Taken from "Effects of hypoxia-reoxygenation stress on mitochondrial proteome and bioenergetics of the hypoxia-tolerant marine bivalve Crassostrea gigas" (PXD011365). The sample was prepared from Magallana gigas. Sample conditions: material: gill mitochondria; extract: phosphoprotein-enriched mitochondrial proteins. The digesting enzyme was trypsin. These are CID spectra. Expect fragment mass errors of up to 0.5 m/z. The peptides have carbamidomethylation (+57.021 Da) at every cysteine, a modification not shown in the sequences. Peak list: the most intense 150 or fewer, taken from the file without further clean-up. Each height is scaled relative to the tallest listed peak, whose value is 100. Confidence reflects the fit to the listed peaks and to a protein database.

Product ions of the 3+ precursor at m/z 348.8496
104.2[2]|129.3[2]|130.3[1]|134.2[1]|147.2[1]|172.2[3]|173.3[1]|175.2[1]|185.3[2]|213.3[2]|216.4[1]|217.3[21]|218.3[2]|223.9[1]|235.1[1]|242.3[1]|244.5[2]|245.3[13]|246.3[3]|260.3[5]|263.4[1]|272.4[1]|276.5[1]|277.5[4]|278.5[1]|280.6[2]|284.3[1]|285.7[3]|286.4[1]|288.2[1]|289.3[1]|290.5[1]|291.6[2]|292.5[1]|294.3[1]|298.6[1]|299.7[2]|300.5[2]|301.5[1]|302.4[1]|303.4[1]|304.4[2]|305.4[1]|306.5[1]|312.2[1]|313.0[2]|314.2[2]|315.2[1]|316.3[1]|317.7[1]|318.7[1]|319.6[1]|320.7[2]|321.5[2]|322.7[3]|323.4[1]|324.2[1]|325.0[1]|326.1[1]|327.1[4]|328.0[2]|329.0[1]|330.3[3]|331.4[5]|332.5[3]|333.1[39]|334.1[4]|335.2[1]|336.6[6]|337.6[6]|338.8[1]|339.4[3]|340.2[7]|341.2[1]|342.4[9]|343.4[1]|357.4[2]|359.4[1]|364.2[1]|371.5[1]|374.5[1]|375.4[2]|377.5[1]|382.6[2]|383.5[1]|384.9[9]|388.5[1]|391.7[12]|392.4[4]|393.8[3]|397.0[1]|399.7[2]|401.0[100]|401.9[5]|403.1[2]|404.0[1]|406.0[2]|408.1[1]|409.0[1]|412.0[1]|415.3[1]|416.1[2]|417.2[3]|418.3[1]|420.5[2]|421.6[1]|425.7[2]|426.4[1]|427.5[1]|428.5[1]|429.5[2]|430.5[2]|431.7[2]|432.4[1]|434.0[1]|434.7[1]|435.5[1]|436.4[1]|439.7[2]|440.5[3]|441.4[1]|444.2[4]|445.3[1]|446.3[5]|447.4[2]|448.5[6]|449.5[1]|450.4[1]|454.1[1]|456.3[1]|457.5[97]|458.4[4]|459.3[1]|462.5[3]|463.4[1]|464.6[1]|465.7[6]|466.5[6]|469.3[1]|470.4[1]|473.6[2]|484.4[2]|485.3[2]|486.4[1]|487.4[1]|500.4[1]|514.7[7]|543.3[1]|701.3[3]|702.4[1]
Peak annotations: y3 +CHK at 444.2, y6 +GTV at 701.3, y7++ +V at 401.0, y8++ +L at 457.5, b2 +ML at 245.3, y6-H2O++ at 342.4, y7-H2O++ at 391.7, a2 at 217.3, y3 M+1 at 445.3, y6 M+1 at 702.4
Rank 1: MLVGTVCHK, very likely
Monoisotopic mass: 1043.5256 Da | Mass error: +1.3 ppm | Intensity explained: 45% | Bond coverage: 4 of 8 | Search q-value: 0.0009 | Residues whose order the peaks leave open: G4-V6, C7-K9